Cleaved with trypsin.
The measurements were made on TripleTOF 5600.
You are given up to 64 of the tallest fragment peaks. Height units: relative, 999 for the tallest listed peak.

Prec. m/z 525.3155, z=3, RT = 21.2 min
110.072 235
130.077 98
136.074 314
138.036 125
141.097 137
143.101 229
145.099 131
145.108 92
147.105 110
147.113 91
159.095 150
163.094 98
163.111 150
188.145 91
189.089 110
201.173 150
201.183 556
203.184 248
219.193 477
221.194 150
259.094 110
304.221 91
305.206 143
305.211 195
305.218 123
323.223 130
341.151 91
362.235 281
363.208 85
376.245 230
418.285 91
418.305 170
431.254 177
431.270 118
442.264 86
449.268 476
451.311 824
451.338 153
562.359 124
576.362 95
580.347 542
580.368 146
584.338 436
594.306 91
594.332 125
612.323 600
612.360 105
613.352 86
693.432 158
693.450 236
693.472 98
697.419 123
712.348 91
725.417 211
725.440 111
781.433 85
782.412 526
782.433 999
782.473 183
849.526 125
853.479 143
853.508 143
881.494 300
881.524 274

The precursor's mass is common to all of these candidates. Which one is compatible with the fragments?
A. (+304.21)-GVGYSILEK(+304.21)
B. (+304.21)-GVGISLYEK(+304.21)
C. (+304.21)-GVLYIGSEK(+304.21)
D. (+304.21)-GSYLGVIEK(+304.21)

D, which is (+304.21)-GSYLGVIEK(+304.21). Looking at matched b and y ions, we get 5 for A, 3 for B, 3 for C and 10 for D.

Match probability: 0.99
Peaks accounted for: 782.433 is b5; 451.311 is y1; 612.323 is b3; 449.268 is b2; 584.338 is a3; 136.074 is Imm-Y; 881.494 is b6; 362.235 is b1; 693.450 is y3; 725.417 is b4; 305.211 is whole tag; 431.254 is b2-18; 580.368 is y2; 853.508 is a6; 849.526 is y5; 562.359 is y2-18; 697.419 is a4